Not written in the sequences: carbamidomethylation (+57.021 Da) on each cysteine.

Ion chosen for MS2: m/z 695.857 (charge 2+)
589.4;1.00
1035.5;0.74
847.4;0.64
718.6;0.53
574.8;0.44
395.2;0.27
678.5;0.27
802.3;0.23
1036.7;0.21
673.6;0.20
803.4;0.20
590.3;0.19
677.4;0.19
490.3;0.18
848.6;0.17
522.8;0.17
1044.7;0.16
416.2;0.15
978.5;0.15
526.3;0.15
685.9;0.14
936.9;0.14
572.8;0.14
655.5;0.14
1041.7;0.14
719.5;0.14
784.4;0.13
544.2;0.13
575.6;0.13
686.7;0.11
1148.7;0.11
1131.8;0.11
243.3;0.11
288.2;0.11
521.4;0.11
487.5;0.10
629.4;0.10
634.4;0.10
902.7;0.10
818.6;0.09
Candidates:
#1 ELIGMEEPGFLR | near certain, 99%
Molecular formula: C62H99N15O19S | Matched intensity: 61% | Bonds covered: 7 of 11 | From protein: Knr4/Smi1-like domain-containing protein (MXAN_1627, Q1DBU4) | Protein positions: 73-84 | Organism: Myxococcus xanthus | Neutral mass: 1389.699 Da
Fragment matches:
288.2 → y2
589.4 → y5
718.6 → y6
847.4 → y7
978.5 → y8
1035.5 → y9
1148.7 → y10
574.8 → y10++
243.3 → b2
544.2 → b5
802.3 → b7
395.2 → b4-H2O
526.3 → b5-H2O
784.4 → b7-H2O
590.3 → y5 M+1
719.5 → y6 M+1
848.6 → y7 M+1

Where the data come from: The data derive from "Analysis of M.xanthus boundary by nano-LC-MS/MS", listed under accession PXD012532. The material is from Myxococcus xanthus DK 1622. The sample: strain: DK1622; material: colony cells from interaction zone; medium: CTT agar (1.5%); pairing: wild type with wild type (non-boundary); genotype: wild type. Enzymatic digestion was performed using trypsin. Note that the data were acquired on LTQ Orbitrap Velos with CID fragmentation. Fragment masses are of low resolution, good to about 0.5 m/z.